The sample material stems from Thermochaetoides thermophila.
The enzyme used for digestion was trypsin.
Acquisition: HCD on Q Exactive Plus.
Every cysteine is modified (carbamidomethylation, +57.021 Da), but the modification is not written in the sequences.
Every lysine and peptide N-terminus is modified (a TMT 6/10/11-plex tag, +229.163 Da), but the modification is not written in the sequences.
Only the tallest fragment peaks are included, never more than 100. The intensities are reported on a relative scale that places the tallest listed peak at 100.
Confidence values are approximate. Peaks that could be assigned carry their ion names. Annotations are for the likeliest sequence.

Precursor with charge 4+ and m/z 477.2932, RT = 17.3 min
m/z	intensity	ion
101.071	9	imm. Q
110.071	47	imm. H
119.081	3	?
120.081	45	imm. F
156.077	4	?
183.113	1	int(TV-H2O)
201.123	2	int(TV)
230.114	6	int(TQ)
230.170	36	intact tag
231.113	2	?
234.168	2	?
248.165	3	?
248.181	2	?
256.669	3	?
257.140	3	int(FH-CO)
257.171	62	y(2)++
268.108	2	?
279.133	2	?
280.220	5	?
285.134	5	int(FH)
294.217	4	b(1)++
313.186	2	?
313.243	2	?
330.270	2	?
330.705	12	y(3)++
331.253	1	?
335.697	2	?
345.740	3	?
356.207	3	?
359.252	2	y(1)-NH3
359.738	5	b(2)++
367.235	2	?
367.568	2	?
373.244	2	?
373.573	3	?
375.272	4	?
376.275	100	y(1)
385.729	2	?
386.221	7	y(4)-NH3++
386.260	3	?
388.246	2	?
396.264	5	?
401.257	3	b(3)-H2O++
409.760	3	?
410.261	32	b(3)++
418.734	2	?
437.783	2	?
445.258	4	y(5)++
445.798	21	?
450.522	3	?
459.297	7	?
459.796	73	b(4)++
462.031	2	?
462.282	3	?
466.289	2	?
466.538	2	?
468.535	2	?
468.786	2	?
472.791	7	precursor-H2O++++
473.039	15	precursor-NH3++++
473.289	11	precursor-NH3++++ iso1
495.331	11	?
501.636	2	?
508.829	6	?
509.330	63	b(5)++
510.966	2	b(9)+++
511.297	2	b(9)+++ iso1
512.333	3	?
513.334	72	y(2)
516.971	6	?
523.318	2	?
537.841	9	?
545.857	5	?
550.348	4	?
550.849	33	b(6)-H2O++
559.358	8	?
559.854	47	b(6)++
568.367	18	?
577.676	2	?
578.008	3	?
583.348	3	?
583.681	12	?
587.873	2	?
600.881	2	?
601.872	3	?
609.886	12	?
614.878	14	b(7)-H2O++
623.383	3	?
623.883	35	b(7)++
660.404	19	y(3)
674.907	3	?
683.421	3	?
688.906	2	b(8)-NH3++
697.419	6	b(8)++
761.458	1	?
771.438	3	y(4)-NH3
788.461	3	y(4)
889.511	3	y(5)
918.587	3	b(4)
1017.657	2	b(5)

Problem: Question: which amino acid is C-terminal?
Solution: It is lysine (K).

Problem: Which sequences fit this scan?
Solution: KMTVVTQFHK 99%

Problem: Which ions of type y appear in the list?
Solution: y1, y2, y3, y4 and y5.

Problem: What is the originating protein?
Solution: Glucanase (CTHT_0031000, G0S477, Chaetomium thermophilum), residues 304 to 313.

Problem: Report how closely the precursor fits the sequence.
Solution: The deviation from the calculated m/z of 477.2942 is -2.2 ppm.